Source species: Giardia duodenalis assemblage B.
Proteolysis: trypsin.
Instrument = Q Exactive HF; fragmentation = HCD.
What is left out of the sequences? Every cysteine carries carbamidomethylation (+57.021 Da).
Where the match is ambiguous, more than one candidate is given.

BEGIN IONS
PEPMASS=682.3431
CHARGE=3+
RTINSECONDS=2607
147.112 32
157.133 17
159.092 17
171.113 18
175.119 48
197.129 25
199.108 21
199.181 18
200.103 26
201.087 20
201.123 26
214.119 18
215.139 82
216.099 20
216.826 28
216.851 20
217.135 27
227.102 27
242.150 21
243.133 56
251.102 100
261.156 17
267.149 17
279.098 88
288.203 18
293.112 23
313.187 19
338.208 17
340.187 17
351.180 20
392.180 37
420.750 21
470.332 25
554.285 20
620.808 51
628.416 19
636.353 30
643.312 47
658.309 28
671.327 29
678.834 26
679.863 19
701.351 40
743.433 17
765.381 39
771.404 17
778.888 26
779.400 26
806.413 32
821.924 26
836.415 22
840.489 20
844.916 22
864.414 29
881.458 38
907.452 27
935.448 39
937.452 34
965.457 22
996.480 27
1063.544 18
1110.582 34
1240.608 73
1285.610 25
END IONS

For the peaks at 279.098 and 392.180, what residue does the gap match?
Observed difference: 113.082. Matching residue: leucine or isoleucine (L/I). Residue mass: 113.084.

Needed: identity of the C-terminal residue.
Arginine, i.e. R.

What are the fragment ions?
175.119 is y(1) +R, 288.203 is y(2) +L, 636.353 is y(5) +PNH, 881.458 is y(8) +GST, 996.480 is y(9) +D, 1240.608 is y(11) +PF, 620.808 is y(11)^2+, 671.327 is y(12)^2+ +T, 279.098 is b(2) +DY, 392.180 is b(3) +L, 251.102 is a(2), 313.187 is int LAQ

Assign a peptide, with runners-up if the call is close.
DYLAQLTPFDGSTPNHLR
Assignment confidence: 0.99
Other contenders: none

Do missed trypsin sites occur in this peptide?
Missed sites: 0.

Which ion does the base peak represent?
m/z 251.102, ion a(2), the first 2 residues (DY), charge 1+, minus CO.

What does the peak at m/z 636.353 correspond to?
The ion y(5) accounts for m/z 636.353: the last 5 residues (PNHLR), charge 1+.

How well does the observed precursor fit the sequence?
The computed m/z is 682.3411; the error is therefore +3.0 ppm.